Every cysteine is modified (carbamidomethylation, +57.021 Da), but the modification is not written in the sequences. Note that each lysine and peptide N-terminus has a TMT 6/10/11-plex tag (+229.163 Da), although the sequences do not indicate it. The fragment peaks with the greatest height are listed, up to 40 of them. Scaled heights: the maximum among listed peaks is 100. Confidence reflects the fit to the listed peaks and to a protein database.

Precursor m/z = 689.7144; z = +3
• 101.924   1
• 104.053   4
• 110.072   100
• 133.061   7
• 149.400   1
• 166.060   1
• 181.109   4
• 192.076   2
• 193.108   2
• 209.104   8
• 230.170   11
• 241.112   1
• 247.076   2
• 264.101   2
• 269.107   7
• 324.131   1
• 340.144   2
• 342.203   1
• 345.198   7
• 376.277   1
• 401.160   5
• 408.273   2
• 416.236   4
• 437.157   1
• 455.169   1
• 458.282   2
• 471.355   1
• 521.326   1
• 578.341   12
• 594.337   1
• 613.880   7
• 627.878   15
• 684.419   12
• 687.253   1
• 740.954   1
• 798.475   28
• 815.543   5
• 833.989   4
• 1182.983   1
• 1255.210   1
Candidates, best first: {"DLKPENVLLDAHMN": "99%"}
Modified residues: only the fixed ones | Precursor error: -1.1 ppm | Explained intensity: 90% | Bond coverage: 12 of 13 | Cleavage: one end was not made by the enzyme
Fragment ions: 110.07 [Imm-H], 798.48 [b10++], 627.88 [b7++], 684.42 [b8++], 578.34 [b6++], 230.17 [cleaved tag], 209.10 [int. AH], 133.06 [y1+], 269.11 [int. HM], 345.20 [b1+], 401.16 [y3+], 815.54 [b3+], 833.99 [b11++], 181.11 [int. AH-CO], 104.05 [Imm-M], 458.28 [b2+], 408.27 [b3++], 340.14 [int. AHM], 264.10 [y2+], 247.08 [y2-NH3+], 740.95 [b9++], 342.20 [int. LLD], 241.11 [int. HM-CO], 521.33 [b5++], 455.17 [y4-NH3+], 324.13 [int. DAH]

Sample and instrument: Sample from Homo sapiens. Conditions of this sample: material: lysate mix of HEK293, K-562, HepG2 cells and placenta; method: kinobeads pull-down, TMT labelled. The digestion used trypsin.